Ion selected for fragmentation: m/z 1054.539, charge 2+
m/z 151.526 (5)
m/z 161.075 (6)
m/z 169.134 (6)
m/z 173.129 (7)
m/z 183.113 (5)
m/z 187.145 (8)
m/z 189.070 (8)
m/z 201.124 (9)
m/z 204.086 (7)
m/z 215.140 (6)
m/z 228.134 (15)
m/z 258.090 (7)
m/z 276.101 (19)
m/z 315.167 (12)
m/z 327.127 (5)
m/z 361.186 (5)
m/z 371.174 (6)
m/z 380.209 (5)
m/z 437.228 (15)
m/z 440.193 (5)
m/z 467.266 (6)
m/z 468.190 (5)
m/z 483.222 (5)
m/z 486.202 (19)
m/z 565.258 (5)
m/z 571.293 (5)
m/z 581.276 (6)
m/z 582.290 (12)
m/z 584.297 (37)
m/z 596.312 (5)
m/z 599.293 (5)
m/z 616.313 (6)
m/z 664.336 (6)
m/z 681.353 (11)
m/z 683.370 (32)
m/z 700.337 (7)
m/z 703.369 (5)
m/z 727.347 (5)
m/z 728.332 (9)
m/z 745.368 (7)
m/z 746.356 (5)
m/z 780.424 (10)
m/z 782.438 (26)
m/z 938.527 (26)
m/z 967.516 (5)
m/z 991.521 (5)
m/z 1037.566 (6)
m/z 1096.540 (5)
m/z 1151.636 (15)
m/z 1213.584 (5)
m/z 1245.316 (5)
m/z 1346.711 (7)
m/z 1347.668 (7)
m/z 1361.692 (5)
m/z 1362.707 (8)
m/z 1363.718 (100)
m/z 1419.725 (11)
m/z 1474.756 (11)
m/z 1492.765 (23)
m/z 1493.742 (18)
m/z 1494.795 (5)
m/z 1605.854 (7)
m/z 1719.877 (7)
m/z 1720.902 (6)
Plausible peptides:
- GMSLNLEPDNVGVVVFGNDK[Label:2H(4)] 99%
Modifications: a SILAC label on K20 | Monoisotopic mass: 2107.0558 Da | Explained intensity: 69% | Cleavages seen: 13 of 19 | Precursor neutral mass: 2107.063 Da | Order not shown by the fragments: G1-M2, P8-D9, N10-V11, G12-V13, N18-K20
Fragment annotation:
y3+	380.209
y4+	437.228
y5+	584.297
y6+	683.370
y7+	782.438
y9+	938.527
y11+	1151.636
y13+	1363.718
y14+	1492.765
y15+	1605.854
y16+	1719.877
b2+	189.070
b3+	276.101
b6+	616.313
b7+	745.368
y13-NH3+	1346.711
y14-H2O+	1474.756
b3-H2O+	258.090
b4-H2O+	371.174
b5-NH3+	486.202
b6-NH3+	599.293
b7-H2O+	727.347
b7-NH3+	728.332
a2+	161.075
int(SL-CO)	173.129
int(SL-H2O)	183.113
int(SL)	201.124
int(LN)	228.134
int(SLN)	315.167
int(PDNVG)	483.222
int(PDNVGV)	582.290

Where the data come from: The origin of the sample is Homo sapiens. Sample details: strain: HAP1; material: cells; dose: 5 µM; time: 4 hours; extract: diGly (ubiquitin remnant) peptide enrichment. Protease used: trypsin. Instrument: Q Exactive Plus; fragmentation: HCD.